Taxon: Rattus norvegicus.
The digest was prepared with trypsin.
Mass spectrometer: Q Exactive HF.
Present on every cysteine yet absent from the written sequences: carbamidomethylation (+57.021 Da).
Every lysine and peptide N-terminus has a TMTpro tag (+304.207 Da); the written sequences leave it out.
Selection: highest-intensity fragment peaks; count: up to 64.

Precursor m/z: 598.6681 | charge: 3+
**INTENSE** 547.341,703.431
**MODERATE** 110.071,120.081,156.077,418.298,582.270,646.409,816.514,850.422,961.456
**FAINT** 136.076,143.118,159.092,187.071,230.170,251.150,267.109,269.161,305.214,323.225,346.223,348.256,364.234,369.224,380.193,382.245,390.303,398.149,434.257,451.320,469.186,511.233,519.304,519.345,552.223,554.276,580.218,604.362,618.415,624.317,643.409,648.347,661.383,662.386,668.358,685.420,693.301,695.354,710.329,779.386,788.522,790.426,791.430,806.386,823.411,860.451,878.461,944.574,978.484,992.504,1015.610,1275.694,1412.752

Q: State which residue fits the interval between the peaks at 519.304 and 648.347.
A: Peak-to-peak difference 129.043; matches glutamate (E), residue mass 129.043.

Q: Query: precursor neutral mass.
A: 1792.982 Da. Working: subtract the proton mass 1.00728 from the m/z, then multiply by 3.

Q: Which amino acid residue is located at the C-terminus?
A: Histidine (H).

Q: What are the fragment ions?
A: 156.077: y1; 269.161: y2; 382.245: y3; 519.304: y4; 648.347: y5; 779.386: y6; 850.422: y7; 978.484: y8; 418.298: b1; 547.341: b2; 646.409: b3; 703.431: b4; 816.514: b5; 944.574: b6; 1015.610: b7; 1275.694: b9; 1412.752: b10; 251.150: y2-18; 364.234: y3-18; 961.456: y8-17; 685.420: b4-18; 390.303: a1; 519.345: a2; 618.415: a3; 788.522: a5; 267.109: int. EH; 380.193: int. EHL; 398.149: int. MEH; 469.186: int. AMEH; 511.233: int. MEHL; 110.071: immonium H; 305.214: cleaved tag

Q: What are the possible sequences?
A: LEVGIQAMEHLIH
Confidence: almost certain

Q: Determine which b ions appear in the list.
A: b1, b2, b3, b4, b5, b6, b7, b9 and b10.

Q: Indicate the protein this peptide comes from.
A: General vesicular transport factor p115 (Uso1, P41542), residues 55 to 67.

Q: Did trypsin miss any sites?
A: The peptide contains none.

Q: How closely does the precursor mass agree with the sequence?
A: Referenced to the computed m/z of 598.6683, the error is -0.3 ppm.